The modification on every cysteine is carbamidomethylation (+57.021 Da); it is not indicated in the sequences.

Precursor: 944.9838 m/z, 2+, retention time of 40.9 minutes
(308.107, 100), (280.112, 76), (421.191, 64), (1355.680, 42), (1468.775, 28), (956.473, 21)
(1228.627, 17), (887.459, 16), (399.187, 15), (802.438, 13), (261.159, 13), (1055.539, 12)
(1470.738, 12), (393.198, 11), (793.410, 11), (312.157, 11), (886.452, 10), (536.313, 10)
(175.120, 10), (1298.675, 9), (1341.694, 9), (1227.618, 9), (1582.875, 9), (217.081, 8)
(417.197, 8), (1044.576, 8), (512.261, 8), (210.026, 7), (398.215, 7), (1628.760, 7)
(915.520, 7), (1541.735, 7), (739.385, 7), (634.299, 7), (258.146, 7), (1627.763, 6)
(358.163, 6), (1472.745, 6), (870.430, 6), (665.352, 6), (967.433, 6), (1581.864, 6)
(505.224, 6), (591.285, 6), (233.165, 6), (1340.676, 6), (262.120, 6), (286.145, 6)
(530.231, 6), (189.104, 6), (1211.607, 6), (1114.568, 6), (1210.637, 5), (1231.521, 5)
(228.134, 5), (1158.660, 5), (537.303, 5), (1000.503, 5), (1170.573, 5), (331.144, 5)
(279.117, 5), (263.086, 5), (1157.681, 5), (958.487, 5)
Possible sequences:
1. CFIIGGSVVYQEFLEK - 0.50
2. CFILGGSVVYQEFLEK - 0.50
Leucine and isoleucine cannot be told apart here.
Fragment annotation, assuming the first:
internal IGG: 228.13
internal FI-CO: 233.17
y2-H2O: 258.15
internal FI: 261.16
a2: 280.11
b2: 308.11
a3: 393.20
b3: 421.19
y4: 536.31
b5: 591.29
y5: 665.35
y6: 793.41
y7: 956.47
y8: 1055.54
y11: 1298.68
y12: 1355.68
y13: 1468.78
y14: 1581.86
y14 13C: 1582.88

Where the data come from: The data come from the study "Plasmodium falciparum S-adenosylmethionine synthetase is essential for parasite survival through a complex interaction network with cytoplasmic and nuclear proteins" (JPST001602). Sample details: organism: Plasmodium falciparum; strain: NF54; extract: streptavidin pull-down of biotinylated proteins; method: nanoLC-MS/MS Orbitrap Exploris 480 DDA positive mode. Digest: trypsin. Acquired with HCD fragmentation.